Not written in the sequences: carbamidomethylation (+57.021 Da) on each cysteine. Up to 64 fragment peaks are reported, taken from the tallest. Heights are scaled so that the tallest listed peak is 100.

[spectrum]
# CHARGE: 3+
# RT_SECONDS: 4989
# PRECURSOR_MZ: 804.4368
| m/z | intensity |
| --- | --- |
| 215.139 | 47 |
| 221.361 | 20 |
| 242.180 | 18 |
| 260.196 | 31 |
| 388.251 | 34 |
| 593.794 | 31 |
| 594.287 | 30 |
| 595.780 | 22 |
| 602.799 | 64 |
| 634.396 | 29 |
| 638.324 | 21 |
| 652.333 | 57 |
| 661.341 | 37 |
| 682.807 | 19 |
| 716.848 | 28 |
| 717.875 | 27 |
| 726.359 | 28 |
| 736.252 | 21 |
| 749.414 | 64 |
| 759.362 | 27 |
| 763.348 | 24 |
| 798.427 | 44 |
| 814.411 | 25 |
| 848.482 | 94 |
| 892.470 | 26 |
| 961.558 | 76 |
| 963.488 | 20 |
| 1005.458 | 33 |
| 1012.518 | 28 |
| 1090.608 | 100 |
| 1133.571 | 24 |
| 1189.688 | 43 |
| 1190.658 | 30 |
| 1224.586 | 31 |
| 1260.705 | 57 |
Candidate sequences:
- ELKQEHEEKAVEIVDFVQLK: 0.90
Modified residues: none
Theoretical neutral mass: 2410.2744 Da
Precursor mass error: +5.9 ppm
Matched intensity: 70%
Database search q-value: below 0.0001
Organism: Bacillus atrophaeus
Precursor neutral mass: 2410.289 Da
Stretches of unproven order: E1-E5, H6-K9, F16-V17, L19-K20
Peaks accounted for:
215.139: a2
260.196: y2
388.251: y3
602.799: b10-18^2
634.396: y5
652.333: b11-18^2
661.341: b11^2
716.848: b12-18^2
749.414: y6
798.427: precursor-18^3
848.482: y7
892.470: y15^2
961.558: y8
1005.458: b8-18
1012.518: b17^2
1090.608: y9
1133.571: b9-18
1189.688: y10
1260.705: y11

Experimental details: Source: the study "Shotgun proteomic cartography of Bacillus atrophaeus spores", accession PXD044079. Taxon: Bacillus atrophaeus ATCC 9372. Experimental condition: strain: ATCC 9372; material: spores; extract: SDS-PAGE single band, trypsin digest. Proteolysis: trypsin. Mass spectrometer: Q Exactive HF.